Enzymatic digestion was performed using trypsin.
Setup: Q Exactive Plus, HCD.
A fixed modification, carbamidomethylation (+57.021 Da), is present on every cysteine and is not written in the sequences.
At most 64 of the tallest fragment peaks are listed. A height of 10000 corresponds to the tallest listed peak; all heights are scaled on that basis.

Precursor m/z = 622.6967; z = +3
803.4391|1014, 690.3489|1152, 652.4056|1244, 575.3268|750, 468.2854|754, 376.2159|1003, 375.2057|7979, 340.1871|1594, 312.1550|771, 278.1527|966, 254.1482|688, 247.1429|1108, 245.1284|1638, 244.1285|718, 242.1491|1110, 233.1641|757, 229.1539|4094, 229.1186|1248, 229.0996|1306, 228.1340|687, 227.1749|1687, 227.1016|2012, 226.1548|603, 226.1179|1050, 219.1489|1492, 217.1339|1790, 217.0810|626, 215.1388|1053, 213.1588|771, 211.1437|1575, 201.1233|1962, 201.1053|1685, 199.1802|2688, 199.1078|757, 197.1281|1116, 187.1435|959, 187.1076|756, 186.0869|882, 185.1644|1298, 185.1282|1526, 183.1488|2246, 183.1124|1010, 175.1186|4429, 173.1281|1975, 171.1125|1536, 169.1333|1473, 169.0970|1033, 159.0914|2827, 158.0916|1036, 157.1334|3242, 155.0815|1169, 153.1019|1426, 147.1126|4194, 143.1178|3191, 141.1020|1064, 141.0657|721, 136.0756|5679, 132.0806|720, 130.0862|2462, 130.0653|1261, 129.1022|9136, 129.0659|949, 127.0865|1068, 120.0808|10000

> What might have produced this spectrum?
AIKPEILQGIIDTVPMK
Confidence: very high, 99%
Competing matches: -

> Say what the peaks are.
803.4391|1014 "y7", 690.3489|1152 "y6", 652.4056|1244 "b6", 575.3268|750 "y5", 468.2854|754 "?", 376.2159|1003 "?", 375.2057|7979 "y3", 340.1871|1594 "int. PEI", 312.1550|771 "?", 278.1527|966 "y2", 254.1482|688 "?", 247.1429|1108 "?", 245.1284|1638 "?", 244.1285|718 "?", 242.1491|1110 "?", 233.1641|757 "?", 229.1539|4094 "?", 229.1186|1248 "?", 229.0996|1306 "?", 228.1340|687 "?", 227.1749|1687 "?", 227.1016|2012 "?", 226.1548|603 "?", 226.1179|1050 "?", 219.1489|1492 "?", 217.1339|1790 "?", 217.0810|626 "?", 215.1388|1053 "?", 213.1588|771 "?", 211.1437|1575 "?", 201.1233|1962 "?", 201.1053|1685 "?", 199.1802|2688 "?", 199.1078|757 "?", 197.1281|1116 "b4-NH3++", 187.1435|959 "?", 187.1076|756 "?", 186.0869|882 "?", 185.1644|1298 "?", 185.1282|1526 "b2", 183.1488|2246 "?", 183.1124|1010 "?", 175.1186|4429 "?", 173.1281|1975 "?", 171.1125|1536 "?", 169.1333|1473 "?", 169.0970|1033 "?", 159.0914|2827 "?", 158.0916|1036 "?", 157.1334|3242 "a2", 155.0815|1169 "?", 153.1019|1426 "?", 147.1126|4194 "y1", 143.1178|3191 "?", 141.1020|1064 "?", 141.0657|721 "?", 136.0756|5679 "?", 132.0806|720 "?", 130.0862|2462 "y1-NH3", 130.0653|1261 "?", 129.1022|9136 "y1-H2O", 129.0659|949 "?", 127.0865|1068 "?", 120.0808|10000 "?"

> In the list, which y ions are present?
y1, y2, y3, y5, y6 and y7.

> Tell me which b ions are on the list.
b2 and b6.

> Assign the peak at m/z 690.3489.
At m/z 690.3489: y6, corresponding to the last 6 residues (DTVPMK), charge 1+.